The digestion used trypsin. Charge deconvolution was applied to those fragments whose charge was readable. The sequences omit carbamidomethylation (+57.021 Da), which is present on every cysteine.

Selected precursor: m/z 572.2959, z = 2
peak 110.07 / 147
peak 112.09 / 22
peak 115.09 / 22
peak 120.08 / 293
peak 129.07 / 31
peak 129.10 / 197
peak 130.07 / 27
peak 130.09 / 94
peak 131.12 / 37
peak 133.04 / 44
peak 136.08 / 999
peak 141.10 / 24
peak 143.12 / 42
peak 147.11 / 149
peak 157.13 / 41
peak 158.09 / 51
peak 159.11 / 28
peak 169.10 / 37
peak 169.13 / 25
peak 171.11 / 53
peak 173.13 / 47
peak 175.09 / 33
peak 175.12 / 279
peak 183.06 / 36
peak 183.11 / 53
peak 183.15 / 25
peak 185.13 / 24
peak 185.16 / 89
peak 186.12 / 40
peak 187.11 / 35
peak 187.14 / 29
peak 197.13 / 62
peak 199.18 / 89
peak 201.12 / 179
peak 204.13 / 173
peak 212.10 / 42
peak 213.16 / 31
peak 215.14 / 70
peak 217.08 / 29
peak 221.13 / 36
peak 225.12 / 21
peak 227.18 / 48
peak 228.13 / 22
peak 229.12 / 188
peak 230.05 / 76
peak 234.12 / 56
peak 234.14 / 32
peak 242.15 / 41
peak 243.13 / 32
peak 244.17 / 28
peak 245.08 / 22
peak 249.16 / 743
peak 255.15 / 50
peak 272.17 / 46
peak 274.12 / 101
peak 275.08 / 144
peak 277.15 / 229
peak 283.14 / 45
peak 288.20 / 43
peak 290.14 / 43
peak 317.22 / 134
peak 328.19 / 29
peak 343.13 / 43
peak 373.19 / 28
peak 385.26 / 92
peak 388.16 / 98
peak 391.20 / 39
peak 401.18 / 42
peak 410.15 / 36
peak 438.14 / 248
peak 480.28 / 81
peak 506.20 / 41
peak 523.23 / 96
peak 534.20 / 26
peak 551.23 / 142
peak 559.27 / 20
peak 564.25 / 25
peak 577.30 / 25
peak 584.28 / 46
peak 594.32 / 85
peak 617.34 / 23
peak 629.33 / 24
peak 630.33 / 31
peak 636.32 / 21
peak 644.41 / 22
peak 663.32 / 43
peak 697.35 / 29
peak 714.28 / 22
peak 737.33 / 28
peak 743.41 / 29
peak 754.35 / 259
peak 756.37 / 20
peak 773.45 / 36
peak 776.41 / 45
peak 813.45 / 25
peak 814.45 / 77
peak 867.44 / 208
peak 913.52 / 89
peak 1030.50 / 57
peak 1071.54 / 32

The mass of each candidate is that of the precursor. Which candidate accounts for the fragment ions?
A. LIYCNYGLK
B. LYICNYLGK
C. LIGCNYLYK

Final answer: B, LYICNYLGK.

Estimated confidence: 0.99
Annotated peaks: 136.08 = immonium Y, 249.16 = a2, 754.35 = y6, 438.14 = int CNY, 277.15 = b2, 867.44 = y7, 129.10 = y1-H2O, 204.13 = y2, 147.11 = y1, 551.23 = int YICN, 317.22 = y3, 388.16 = int ICN, 130.09 = y1-NH3, 594.32 = y5, 480.28 = y4, 1030.50 = y8, 133.04 = immonium C(cam), 186.12 = y2-H2O, 391.20 = int NYL, 187.11 = y2-NH3, 737.33 = y6-NH3, 577.30 = y5-NH3